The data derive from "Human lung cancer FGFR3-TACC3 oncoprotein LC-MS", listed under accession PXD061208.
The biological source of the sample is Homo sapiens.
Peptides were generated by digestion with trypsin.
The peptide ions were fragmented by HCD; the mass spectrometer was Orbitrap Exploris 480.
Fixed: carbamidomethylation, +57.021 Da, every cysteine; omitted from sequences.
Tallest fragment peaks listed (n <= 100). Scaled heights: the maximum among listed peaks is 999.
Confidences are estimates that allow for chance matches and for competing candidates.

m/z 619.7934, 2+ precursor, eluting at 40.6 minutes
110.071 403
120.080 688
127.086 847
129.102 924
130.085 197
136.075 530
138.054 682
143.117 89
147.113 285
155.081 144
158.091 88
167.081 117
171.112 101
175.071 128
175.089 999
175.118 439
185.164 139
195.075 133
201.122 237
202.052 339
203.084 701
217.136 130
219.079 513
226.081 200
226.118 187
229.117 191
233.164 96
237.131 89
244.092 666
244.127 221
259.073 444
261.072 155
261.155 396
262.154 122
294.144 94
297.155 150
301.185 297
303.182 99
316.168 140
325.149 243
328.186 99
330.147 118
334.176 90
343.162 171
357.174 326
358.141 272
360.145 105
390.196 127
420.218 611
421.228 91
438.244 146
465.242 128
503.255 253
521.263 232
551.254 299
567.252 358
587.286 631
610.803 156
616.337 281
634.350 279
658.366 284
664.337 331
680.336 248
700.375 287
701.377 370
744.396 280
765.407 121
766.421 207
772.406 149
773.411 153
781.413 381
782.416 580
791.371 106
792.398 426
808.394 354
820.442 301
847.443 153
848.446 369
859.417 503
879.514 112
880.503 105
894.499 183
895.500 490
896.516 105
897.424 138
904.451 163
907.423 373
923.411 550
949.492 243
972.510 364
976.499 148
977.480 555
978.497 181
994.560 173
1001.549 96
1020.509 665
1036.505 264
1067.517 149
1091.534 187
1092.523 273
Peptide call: AMLDQLM(+15.99)GTSR (0.98)
Modifications: oxidation on M7
Formula: C49H87N15O18S2
Calculated mass: 1237.5795 Da
Error: -5.8 ppm
Share of listed intensity explained: 21%
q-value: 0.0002
Species: Homo sapiens
Peak labels: y1 = 175.12, y4 = 420.22, y5 = 567.25, y6 = 680.34, y7 = 808.39, y9 = 1036.51, b2 = 203.08, b3 = 316.17, y1-NH3 = 158.09, y5-CH4SO = 503.26, y6-CH4SO = 616.34, y7-CH4SO = 744.40, y7-NH3 = 791.37, y8-CH4SO = 859.42, y9-CH4SO = 972.51, a2 = 175.09
Another precursor seems to contribute: RAPFDLFENK (2+, m/z 618.82): y1 = 147.11, y2 = 261.16, y3 = 390.20, b5 = 587.29, b6 = 700.38, b7 = 847.44